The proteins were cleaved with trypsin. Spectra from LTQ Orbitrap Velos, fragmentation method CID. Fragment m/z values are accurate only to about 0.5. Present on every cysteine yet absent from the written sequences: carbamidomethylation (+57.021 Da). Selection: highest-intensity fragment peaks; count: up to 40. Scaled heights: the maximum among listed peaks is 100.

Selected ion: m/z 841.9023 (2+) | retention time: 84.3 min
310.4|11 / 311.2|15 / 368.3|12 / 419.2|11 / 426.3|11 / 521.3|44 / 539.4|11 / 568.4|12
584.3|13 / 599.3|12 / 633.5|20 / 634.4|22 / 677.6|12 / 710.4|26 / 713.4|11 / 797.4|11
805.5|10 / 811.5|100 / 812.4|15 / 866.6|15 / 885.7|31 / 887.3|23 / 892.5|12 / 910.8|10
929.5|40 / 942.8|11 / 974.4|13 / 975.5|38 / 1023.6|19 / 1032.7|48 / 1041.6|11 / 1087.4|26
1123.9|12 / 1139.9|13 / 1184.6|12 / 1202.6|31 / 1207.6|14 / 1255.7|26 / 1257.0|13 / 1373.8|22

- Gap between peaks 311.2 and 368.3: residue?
  The gap equals 57.1 and corresponds to glycine (G), which has a residue mass of 57.0.

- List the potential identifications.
  FYGLDLYGGLRM(ox)DF - firm

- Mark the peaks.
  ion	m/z
b2	311.2
b3	368.3
a5	568.4
y4	584.3
y7	811.5
y7 iso1	812.4
b8	929.5
y8	974.4
y10-H2O	1184.6
y10	1202.6
b11	1255.7

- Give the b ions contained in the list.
  b2, b3, b8 and b11.